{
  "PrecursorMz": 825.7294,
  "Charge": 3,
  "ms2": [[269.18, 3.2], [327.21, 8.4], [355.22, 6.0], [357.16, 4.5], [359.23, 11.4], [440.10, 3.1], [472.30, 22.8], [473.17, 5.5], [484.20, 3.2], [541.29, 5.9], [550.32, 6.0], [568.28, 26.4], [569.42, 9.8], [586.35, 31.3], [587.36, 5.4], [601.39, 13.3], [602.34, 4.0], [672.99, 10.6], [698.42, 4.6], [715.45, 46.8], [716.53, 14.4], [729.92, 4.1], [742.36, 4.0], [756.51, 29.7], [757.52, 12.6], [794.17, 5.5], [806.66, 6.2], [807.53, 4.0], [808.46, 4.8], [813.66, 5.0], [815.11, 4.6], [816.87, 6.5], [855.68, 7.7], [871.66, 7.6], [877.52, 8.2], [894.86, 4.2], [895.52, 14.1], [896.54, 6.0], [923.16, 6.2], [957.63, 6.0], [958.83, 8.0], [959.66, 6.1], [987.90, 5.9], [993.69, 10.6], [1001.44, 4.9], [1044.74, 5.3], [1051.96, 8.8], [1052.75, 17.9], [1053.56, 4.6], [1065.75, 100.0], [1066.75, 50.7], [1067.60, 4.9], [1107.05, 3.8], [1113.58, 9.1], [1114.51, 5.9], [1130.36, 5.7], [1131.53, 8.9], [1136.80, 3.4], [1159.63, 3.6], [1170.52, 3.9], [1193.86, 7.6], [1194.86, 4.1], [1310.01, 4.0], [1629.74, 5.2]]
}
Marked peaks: 359.23 [y3+], 472.30 [y4+], 601.39 [y5+], 715.45 [y6+], 957.63 [y8+], 1159.63 [y10+], 672.99 [y11++], 794.17 [y13++], 923.16 [y15++], 1051.96 [y17++], 1130.36 [y19++], 1131.53 [b10+], 698.42 [y6-NH3+], 355.22 [b4-H2O+], 484.20 [b5-H2O+], 742.36 [b7-H2O+], 1629.74 [b14-H2O+], 993.69 [b17-H2O++], 473.17 [y4+ M+1], 602.34 [y5+ M+1]
Assignment: ESGVEEEEELK(cam)DSEINEILAR
Estimated confidence: 50%
Alternative assignments: ESGVEEEEELKD(cam)SEINEILAR 20%
Neutral mass: 2474.166 Da

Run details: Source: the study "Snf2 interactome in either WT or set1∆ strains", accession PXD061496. The sample under study is from Saccharomyces cerevisiae. Sample details: material: Snf2-GFP affinity purification; extract: GFP nanobody pull-down, in-gel trypsin digest. Digestion: trypsin. Recorded on Orbitrap Fusion. Fragment m/z values are accurate only to about 0.5.